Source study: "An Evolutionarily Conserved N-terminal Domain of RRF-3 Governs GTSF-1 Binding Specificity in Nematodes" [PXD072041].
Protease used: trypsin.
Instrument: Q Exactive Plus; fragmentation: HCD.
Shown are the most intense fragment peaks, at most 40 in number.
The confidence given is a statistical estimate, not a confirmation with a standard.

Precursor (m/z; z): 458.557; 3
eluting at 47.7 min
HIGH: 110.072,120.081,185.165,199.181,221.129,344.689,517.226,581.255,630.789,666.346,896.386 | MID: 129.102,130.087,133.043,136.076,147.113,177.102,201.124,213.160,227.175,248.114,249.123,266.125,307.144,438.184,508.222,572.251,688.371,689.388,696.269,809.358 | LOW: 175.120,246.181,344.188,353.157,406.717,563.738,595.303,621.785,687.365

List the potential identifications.
IVGAHSIEEMC(+57.02)K [99%]

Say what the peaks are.
- 147.113: y1+
- 307.144: y2+
- 438.184: y3+
- 696.269: y5+
- 809.358: y6+
- 896.386: y7+
- 517.226: y8++
- 581.255: y10++
- 630.789: y11++
- 213.160: b2+
- 129.102: y1-H2O+
- 130.087: y1-NH3+
- 508.222: y8-H2O++
- 572.251: y10-H2O++
- 621.785: y11-H2O++
- 185.165: a2+
- 201.124: internal SI
- 266.125: internal GAH
- 353.157: internal GAHS
- 110.072: immonium H
- 133.043: immonium C(cam)

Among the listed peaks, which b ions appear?
b2.

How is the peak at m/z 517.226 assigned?
You are looking at y8++ at m/z 517.226, which corresponds to the last 8 residues (HSIEEMCK), charge 2+.

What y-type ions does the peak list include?
y1, y2, y3, y5, y6, y7, y8, y10 and y11.